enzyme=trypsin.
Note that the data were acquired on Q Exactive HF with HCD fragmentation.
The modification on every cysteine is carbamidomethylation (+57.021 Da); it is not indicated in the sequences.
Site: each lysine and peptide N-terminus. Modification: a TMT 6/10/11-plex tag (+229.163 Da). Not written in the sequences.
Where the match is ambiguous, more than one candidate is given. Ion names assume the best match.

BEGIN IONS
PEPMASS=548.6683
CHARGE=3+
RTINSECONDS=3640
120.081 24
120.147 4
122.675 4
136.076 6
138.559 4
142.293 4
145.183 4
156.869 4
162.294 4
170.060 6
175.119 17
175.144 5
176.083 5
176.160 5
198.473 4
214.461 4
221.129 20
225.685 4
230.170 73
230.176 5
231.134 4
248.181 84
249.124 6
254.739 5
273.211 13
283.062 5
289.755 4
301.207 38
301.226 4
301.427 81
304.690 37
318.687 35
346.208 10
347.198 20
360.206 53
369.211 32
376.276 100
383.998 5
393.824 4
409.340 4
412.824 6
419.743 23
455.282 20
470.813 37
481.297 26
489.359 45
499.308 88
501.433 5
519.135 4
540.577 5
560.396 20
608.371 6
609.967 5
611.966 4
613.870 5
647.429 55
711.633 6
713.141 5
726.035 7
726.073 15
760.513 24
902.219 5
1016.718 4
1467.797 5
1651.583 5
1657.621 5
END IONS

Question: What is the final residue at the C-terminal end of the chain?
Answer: K, lysine.

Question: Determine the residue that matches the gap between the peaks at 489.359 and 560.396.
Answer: Observed difference: 71.037. Matching residue: alanine (A). Residue mass: 71.037.

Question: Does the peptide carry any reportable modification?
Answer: No, nothing to report.

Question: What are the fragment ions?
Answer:
* 376.28 = y1 +K
* 489.36 = y2 +L
* 560.40 = y3 +A
* 647.43 = y4 +S
* 760.51 = y5 +L
* 301.21 = b1 +A
* 499.31 = b3 +PT
* 318.69 = b4(2+) +H
* 369.21 = b5(2+) +T
* 481.30 = b3-18
* 360.21 = b5-18(2+)
* 273.21 = a1
* 221.13 = internal-TF-28
* 249.12 = internal-TF
* 120.08 = immonium F
* 230.17 = intact tag

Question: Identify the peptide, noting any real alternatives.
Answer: APTHTFLSALK
Estimated confidence: very high
Other possibilities: none found

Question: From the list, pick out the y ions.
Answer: y1, y2, y3, y4 and y5.

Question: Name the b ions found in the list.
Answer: b1, b3, b4 and b5.